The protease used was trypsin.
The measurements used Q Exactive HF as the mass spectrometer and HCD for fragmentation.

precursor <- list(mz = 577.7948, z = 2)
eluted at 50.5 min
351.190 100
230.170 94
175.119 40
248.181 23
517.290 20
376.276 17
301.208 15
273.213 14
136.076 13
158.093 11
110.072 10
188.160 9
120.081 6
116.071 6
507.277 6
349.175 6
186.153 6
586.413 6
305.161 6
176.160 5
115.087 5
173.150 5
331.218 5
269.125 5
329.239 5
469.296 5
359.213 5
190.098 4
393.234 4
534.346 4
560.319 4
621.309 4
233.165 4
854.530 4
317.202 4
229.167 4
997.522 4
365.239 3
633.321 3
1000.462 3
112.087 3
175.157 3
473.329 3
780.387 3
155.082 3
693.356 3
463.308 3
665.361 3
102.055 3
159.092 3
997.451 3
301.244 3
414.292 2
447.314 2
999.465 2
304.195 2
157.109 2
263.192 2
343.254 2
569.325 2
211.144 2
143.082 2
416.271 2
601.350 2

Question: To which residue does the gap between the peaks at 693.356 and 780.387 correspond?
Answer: They sit 87.031 apart, and that matches serine (S) (residue mass 87.032).

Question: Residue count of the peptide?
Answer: Length: 7 residues.

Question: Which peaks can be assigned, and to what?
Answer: y(1) +R (175.119), b(1) +[TMT6plex]-Y (393.234), b(2) +N (507.277), b(3) +W (693.356), b(4) +S (780.387), y(1)-H2O (157.109), y(1)-NH3 (158.093), a(1) (365.239), a(3) (665.361), immonium E (102.055), immonium R-NH3 (112.087), immonium Y (136.076), immonium W (159.092), whole tag (230.170)

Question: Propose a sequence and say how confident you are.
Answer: [TMT6plex]-YNWSAER
Confidence: 90%

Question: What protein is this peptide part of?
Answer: Branched-chain amino acid aminotransferase (EMIHUDRAFT_429767, R1F672), residues 44 to 50 (shared; other genes: 1).